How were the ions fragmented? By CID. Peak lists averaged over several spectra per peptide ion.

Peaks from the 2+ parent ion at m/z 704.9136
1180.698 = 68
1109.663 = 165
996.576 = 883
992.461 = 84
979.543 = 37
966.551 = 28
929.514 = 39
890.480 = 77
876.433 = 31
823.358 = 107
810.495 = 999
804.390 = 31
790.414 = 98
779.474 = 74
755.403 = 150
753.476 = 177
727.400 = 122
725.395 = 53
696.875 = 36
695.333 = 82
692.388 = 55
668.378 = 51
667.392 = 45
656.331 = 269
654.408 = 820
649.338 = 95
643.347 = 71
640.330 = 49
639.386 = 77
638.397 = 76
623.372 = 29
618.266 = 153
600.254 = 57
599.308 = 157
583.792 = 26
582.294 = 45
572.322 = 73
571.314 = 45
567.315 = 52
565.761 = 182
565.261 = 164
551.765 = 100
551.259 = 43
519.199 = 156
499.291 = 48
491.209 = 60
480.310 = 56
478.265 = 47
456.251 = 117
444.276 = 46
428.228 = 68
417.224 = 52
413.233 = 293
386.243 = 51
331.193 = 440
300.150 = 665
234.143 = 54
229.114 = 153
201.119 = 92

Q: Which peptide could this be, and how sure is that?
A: DIALWGVPLLPSK [near certain, 99%]

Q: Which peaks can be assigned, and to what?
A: 234.143 y2, 331.193 y3, 444.276 y4, 654.408 y6, 753.476 y7, 810.495 y8, 996.576 y9, 1109.663 y10, 1180.698 y11, 229.114 b2, 300.150 b3, 413.233 b4, 599.308 b5, 656.331 b6, 755.403 b7, 979.543 y9-NH3, 201.119 a2, 571.314 a5, 727.400 a7, 428.228 ALWG internal, 456.251 LWGV internal

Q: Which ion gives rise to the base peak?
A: m/z 810.495 represents y8, namely the last 8 residues (GVPLLPSK), charge 1+.

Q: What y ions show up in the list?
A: y2, y3, y4, y6, y7, y8, y9, y10 and y11.